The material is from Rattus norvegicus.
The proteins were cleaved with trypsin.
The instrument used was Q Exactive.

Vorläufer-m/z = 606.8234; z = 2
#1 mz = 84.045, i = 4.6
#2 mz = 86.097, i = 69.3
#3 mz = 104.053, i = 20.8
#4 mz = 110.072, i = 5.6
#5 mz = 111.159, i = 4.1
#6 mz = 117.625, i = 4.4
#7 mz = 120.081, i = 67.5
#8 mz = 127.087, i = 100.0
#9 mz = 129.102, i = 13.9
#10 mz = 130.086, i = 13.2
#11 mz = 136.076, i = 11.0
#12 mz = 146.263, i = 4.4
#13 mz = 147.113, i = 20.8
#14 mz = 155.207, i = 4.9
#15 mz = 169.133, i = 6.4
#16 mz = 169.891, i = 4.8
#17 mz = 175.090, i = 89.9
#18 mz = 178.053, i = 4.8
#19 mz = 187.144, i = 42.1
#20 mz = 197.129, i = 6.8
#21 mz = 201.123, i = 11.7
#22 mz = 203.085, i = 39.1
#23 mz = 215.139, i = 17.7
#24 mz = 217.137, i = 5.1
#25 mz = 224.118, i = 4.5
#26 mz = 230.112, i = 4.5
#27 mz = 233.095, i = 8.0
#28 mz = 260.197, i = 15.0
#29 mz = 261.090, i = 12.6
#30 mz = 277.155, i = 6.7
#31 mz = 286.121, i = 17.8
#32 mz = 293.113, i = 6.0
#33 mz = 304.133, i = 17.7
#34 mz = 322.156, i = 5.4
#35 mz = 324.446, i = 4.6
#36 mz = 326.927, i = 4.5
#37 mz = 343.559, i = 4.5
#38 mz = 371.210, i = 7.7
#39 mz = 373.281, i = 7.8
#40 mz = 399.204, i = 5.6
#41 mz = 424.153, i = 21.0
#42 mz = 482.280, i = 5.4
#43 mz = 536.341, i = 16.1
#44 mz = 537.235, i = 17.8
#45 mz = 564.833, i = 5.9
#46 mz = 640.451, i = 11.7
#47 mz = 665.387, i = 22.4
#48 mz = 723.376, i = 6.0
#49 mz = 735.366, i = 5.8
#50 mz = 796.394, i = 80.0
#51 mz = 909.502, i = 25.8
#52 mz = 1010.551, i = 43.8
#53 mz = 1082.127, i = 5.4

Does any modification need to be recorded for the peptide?
No modifications to list.

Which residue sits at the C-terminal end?
K = lysine.

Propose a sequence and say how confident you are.
AMTLMEYLIK
Match probability: 99%
Lower-ranked matches: none close

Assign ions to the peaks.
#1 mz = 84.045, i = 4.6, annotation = E-H2O immonium
#2 mz = 86.097, i = 69.3, annotation = L/I immonium
#3 mz = 104.053, i = 20.8, annotation = M immonium
#4 mz = 110.072, i = 5.6, annotation = ?
#5 mz = 111.159, i = 4.1, annotation = ?
#6 mz = 117.625, i = 4.4, annotation = ?
#7 mz = 120.081, i = 67.5, annotation = ?
#8 mz = 127.087, i = 100.0, annotation = ?
#9 mz = 129.102, i = 13.9, annotation = y1-H2O
#10 mz = 130.086, i = 13.2, annotation = y1-NH3
#11 mz = 136.076, i = 11.0, annotation = Y immonium
#12 mz = 146.263, i = 4.4, annotation = ?
#13 mz = 147.113, i = 20.8, annotation = y1
#14 mz = 155.207, i = 4.9, annotation = ?
#15 mz = 169.133, i = 6.4, annotation = ?
#16 mz = 169.891, i = 4.8, annotation = ?
#17 mz = 175.090, i = 89.9, annotation = a2
#18 mz = 178.053, i = 4.8, annotation = ?
#19 mz = 187.144, i = 42.1, annotation = int(TL-CO)
#20 mz = 197.129, i = 6.8, annotation = int(TL-H2O)
#21 mz = 201.123, i = 11.7, annotation = ?
#22 mz = 203.085, i = 39.1, annotation = b2
#23 mz = 215.139, i = 17.7, annotation = int(TL)
#24 mz = 217.137, i = 5.1, annotation = ?
#25 mz = 224.118, i = 4.5, annotation = ?
#26 mz = 230.112, i = 4.5, annotation = ?
#27 mz = 233.095, i = 8.0, annotation = int(MT)
#28 mz = 260.197, i = 15.0, annotation = y2
#29 mz = 261.090, i = 12.6, annotation = int(ME)
#30 mz = 277.155, i = 6.7, annotation = int(YL)
#31 mz = 286.121, i = 17.8, annotation = b3-H2O
#32 mz = 293.113, i = 6.0, annotation = int(EY)
#33 mz = 304.133, i = 17.7, annotation = b3
#34 mz = 322.156, i = 5.4, annotation = ?
#35 mz = 324.446, i = 4.6, annotation = ?
#36 mz = 326.927, i = 4.5, annotation = ?
#37 mz = 343.559, i = 4.5, annotation = ?
#38 mz = 371.210, i = 7.7, annotation = ?
#39 mz = 373.281, i = 7.8, annotation = y3
#40 mz = 399.204, i = 5.6, annotation = b4-H2O
#41 mz = 424.153, i = 21.0, annotation = int(MEY)
#42 mz = 482.280, i = 5.4, annotation = ?
#43 mz = 536.341, i = 16.1, annotation = y4
#44 mz = 537.235, i = 17.8, annotation = int(LMEY)
#45 mz = 564.833, i = 5.9, annotation = ?
#46 mz = 640.451, i = 11.7, annotation = ?
#47 mz = 665.387, i = 22.4, annotation = y5
#48 mz = 723.376, i = 6.0, annotation = ?
#49 mz = 735.366, i = 5.8, annotation = ?
#50 mz = 796.394, i = 80.0, annotation = ?
#51 mz = 909.502, i = 25.8, annotation = ?
#52 mz = 1010.551, i = 43.8, annotation = y8
#53 mz = 1082.127, i = 5.4, annotation = ?

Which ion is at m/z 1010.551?
The annotation at m/z 1010.551 is y8, which stands for the last 8 residues (TLMEYLIK), charge 1+.